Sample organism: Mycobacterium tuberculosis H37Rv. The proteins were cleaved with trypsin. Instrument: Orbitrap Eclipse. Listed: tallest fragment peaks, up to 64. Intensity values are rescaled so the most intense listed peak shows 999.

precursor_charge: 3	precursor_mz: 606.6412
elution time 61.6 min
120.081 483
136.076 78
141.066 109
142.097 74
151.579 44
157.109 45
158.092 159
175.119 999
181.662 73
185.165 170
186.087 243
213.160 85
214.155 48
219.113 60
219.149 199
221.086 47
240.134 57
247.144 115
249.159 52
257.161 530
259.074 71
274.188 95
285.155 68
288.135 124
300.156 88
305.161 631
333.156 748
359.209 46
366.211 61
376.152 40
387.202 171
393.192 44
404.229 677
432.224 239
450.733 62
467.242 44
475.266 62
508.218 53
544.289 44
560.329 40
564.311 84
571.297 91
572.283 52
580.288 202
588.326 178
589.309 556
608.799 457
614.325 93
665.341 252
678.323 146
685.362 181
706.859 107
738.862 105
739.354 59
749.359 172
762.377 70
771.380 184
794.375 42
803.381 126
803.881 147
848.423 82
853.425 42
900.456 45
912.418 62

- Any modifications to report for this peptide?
  Affirmative: oxidation on M4.

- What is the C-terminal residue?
  Arginine [R].

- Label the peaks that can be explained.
  175.119 is y1+ | 366.211 is y6++ | 467.242 is y8++ | 580.288 is y10++ | 608.799 is y11++ | 665.341 is y12++ | 738.862 is y13++ | 803.381 is y14++ | 213.160 is b2+ | 157.109 is y1-H2O+ | 158.092 is y1-NH3+ | 706.859 is y13-CH4SO++ | 771.380 is y14-CH4SO++ | 794.375 is y14-H2O++ | 749.359 is b14-NH3++ | 185.165 is a2+ | 376.152 is internal VEM[Oxidation] | 803.881 is y14++ iso1

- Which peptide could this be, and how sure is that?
  LVEM[Oxidation]LGPESDTLRGER (confidence 0.99)
Looks chimeric with: ADLYAAVDAM[Oxidation]R, 2+, precursor 606.29. Ions: 300.156 is b3+ | 393.192 is y3+ | 508.218 is y4+ | 678.323 is y6+ | 912.418 is y8+